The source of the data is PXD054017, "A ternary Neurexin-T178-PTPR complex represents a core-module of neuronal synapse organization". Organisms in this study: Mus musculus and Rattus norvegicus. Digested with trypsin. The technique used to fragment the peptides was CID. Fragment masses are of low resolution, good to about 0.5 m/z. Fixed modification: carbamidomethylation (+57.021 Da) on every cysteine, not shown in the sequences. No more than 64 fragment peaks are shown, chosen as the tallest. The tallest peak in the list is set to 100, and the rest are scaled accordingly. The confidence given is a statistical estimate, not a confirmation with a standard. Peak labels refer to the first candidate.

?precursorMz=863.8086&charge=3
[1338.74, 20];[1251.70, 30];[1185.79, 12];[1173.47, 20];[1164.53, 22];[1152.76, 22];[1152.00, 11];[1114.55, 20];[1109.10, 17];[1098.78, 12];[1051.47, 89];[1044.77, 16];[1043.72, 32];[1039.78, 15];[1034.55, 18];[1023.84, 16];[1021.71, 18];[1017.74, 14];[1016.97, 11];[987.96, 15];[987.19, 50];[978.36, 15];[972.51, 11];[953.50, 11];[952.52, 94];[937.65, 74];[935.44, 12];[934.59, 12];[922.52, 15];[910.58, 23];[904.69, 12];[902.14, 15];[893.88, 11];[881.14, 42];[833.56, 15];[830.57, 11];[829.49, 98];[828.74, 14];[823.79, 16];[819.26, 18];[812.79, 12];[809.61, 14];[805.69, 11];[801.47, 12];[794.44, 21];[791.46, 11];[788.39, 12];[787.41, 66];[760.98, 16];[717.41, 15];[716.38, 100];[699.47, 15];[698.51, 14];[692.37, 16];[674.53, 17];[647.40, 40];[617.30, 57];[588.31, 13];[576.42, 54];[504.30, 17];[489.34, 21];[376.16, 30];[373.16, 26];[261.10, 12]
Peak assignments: b6 716.38 | b7 829.49 | y9 952.52 | y10 1051.47 | y18²⁺ 937.65 | b5 617.30 | y5 576.42 | y19²⁺ 987.19 | y17²⁺ 881.14 | y6 647.40 | y20²⁺ 1043.72 | y12 or b11 1251.70 | y3 376.16 | b3 373.16 | y11 1164.53 | b10 1152.76 | y4 489.34 | y7 794.44 | y13 or b12 1338.74 | y22²⁺ 1173.47 | b9-H2O 1021.71 | y10-NH3 or y20-H2O²⁺ 1034.55 | y21²⁺ 1109.10 | b4 504.30 | b14-H2O²⁺ 760.98 | b6+i 717.41 | b6-NH3 699.47 | b9 1039.78 | y9-NH3 935.44 | b21-H2O²⁺ 1098.78 | a7 801.47 | y2 261.10 | y9+i 953.50 | b18²⁺ 972.51 | b7+i 830.57
Assignment: MLQMLVLPLIVSSLVTGM(+15.99)ASLDNK (99%)
Calculated mass: 2588.3991 Da | Error: +1.9 ppm | Explained intensity: 71% | Bonds covered: 17 of 23 | Measured neutral mass: 2588.404 Da | Order taken from the database: M1-L2, P8-L9, V11-S13, T16-G17, N23-K24